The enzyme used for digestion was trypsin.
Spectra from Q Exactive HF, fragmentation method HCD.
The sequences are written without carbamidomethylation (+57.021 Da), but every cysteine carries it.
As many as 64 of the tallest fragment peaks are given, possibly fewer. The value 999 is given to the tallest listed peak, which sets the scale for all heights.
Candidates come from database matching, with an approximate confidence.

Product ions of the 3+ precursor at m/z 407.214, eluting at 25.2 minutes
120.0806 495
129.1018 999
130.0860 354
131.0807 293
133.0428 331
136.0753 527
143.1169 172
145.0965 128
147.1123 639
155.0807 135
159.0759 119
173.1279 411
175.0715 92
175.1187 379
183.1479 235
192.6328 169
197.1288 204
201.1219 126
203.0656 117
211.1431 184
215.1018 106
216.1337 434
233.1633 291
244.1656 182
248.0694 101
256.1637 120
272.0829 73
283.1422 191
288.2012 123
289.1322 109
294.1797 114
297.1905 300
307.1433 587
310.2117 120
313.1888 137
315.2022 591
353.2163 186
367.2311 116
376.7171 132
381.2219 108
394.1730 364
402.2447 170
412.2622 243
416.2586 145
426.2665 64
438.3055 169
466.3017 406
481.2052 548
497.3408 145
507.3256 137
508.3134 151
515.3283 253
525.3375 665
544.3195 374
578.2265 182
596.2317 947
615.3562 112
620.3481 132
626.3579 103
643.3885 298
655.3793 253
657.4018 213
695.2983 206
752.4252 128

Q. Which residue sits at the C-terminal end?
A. K = lysine.

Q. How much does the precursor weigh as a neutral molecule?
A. With 1.00728 as the proton mass, (m/z − 1.00728) × 3 = 1218.620 Da.

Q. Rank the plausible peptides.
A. SKVPLVDSSCK
Probability: 0.99
Alternatives: none

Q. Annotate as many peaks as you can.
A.
  129.10 y1-18
  130.09 y1-17
  133.04 Imm-C(cam)
  147.11 y1
  216.13 b2
  289.13 y2-18
  297.19 b3-18
  307.14 y2
  310.21 internal VPL
  315.20 b3
  394.17 y3
  438.31 internal KVPL
  481.21 y4
  497.34 a5
  507.33 b5-18
  508.31 b5-17
  525.34 b5
  578.23 y5-18
  596.23 y5
  695.30 y6